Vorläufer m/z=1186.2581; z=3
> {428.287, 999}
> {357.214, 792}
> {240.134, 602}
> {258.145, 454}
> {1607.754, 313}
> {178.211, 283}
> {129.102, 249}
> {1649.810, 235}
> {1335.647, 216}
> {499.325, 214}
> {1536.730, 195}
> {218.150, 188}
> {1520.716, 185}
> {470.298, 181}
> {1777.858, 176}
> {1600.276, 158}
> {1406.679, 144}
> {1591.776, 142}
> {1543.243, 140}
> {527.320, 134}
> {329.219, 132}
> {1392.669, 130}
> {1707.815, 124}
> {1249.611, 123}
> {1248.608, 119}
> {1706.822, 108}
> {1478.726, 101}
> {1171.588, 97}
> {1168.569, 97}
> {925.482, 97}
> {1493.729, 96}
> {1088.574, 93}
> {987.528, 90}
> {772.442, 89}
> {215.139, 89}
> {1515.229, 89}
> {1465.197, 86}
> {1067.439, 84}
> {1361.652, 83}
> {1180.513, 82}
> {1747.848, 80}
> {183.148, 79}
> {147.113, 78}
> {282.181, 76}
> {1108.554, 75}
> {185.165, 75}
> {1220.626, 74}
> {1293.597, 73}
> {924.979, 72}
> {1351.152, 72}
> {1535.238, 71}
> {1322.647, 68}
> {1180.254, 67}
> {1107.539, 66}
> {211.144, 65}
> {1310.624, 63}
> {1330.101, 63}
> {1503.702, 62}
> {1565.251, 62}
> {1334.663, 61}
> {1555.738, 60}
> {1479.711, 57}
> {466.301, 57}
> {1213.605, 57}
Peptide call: none found

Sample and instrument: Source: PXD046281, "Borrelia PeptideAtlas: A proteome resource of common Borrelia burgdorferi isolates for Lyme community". The sample was obtained from Borreliella burgdorferi. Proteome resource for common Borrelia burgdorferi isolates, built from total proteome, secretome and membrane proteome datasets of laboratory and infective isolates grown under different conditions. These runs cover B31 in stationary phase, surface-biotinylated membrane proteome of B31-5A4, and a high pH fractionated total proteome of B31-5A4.